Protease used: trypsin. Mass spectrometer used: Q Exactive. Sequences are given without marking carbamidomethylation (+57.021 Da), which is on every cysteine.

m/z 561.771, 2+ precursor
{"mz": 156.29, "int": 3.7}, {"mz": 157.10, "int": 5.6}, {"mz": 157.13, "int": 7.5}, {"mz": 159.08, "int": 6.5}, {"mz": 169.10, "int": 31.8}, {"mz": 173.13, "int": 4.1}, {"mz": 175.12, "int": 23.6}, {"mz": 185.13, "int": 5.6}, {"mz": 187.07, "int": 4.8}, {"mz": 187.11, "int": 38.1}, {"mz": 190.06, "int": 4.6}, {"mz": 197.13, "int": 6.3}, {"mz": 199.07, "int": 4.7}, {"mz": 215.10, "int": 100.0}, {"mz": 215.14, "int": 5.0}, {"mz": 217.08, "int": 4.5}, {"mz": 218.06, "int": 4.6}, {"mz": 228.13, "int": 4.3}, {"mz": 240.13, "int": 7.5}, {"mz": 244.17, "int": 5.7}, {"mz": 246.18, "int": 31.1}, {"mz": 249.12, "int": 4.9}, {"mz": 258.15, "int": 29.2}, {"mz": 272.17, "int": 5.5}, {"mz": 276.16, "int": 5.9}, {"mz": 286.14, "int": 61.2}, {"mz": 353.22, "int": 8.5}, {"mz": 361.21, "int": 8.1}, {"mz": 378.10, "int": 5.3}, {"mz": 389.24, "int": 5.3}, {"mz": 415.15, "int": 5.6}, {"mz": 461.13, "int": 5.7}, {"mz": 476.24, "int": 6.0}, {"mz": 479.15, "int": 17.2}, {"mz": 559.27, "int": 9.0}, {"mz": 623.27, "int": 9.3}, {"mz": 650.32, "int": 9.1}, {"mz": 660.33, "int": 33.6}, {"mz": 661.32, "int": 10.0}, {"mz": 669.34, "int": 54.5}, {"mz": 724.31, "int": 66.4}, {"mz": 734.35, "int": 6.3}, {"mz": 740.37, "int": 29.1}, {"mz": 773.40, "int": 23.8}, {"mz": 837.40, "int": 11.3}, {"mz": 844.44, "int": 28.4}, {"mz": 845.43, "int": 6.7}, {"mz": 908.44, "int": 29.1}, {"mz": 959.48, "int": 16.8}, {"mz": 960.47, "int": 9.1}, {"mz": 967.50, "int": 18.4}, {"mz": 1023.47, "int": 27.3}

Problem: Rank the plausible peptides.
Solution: VDALTM(ox)DDVK
How sure: 99%

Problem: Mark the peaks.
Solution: 157.13 is int AL-CO; 159.08 is int DA-CO; 185.13 is int AL; 187.07 is int DA; 187.11 is a2+; 197.13 is int LT-H2O; 215.10 is b2+; 215.14 is int LT; 246.18 is y2+; 258.15 is a3+; 286.14 is b3+; 361.21 is y3+; 378.10 is int M(ox)DD; 476.24 is y4+; 479.15 is int TM(ox)DD; 559.27 is y5-CH4SO+; 623.27 is y5+; 724.31 is y6+; 773.40 is y7-CH4SO+; 837.40 is y7+; 844.44 is y8-CH4SO+; 908.44 is y8+; 1023.47 is y9+

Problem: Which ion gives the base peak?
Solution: The peak at m/z 215.10 comes from b2+, that is, the first 2 residues (VD), charge 1+.